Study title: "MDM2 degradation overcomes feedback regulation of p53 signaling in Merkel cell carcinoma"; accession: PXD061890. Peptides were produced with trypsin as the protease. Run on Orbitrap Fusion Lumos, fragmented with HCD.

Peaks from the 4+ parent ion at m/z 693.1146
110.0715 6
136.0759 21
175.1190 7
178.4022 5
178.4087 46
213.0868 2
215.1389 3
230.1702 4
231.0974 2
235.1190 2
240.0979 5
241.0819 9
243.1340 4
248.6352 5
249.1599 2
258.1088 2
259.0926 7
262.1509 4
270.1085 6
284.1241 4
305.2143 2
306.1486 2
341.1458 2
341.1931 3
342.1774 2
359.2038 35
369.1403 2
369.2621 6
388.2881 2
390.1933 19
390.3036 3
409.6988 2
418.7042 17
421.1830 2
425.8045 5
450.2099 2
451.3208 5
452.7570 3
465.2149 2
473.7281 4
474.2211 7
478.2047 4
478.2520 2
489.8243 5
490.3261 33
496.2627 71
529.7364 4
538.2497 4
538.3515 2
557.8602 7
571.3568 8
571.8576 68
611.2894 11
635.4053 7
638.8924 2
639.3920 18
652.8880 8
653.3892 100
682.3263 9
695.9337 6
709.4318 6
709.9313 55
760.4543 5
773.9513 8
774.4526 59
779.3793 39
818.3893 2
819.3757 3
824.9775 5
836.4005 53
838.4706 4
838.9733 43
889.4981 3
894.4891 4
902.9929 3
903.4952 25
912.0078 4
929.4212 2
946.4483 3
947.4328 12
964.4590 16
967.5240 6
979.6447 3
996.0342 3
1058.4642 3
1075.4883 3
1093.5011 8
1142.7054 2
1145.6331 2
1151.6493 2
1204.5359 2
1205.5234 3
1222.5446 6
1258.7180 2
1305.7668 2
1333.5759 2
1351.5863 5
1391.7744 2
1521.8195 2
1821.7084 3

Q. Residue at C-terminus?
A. Residue: arginine (R).

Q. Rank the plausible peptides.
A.
* (tmtpro)-K(tmtpro)IEYYLEEEQGPADHPSR (very high, 99%)

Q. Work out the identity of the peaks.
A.
653.3892 → b5^2
496.2627 → y4
571.8576 → b4^2
774.4526 → b7^2
709.9313 → b6^2
836.4005 → y8
838.9733 → b8^2
779.3793 → y7
359.2038 → y3
490.3261 → b3^2
903.4952 → b9^2
136.0759 → imm. Y
390.1933 → y7^2
418.7042 → y8^2
964.4590 → y9
947.4328 → y9-17
611.2894 → y5
241.0819 → int(EE-18)
682.3263 → y6
1093.5011 → y10
259.0926 → int(EE)
474.2211 → y9-17^2
175.1190 → y1
967.5240 → b10^2
110.0715 → imm. H
1222.5446 → y11
369.2621 → b1^2
240.0979 → int(EQ-18)
1351.5863 → y12
425.8045 → b2^2
248.6352 → y4^2
894.4891 → b9-18^2
284.1241 → int(PAD)
473.7281 → y9-18^2
538.2497 → y10-18^2
243.1340 → int(IE)
262.1509 → y2
946.4483 → y9-18
1075.4883 → y10-18
996.0342 → b11^2
215.1389 → int(IE-28)
1205.5234 → y11-17
341.1931 → y3-18
979.6447 → b3
819.3757 → y8-17
478.2520 → y4-18
342.1774 → y3-17
235.1190 → int(HP)
341.1458 → int(GPAD)
305.2143 → whole tag
1305.7668 → b5
231.0974 → int(EE-28)
1204.5359 → y11-18
409.6988 → y8-18^2
306.1486 → y5^2
1333.5759 → y12-18
1142.7054 → b4
258.1088 → int(EQ)
421.1830 → int(PADH)
818.3893 → y8-18

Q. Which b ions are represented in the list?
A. b1, b2, b3, b4, b5, b6, b7, b8, b9, b10 and b11.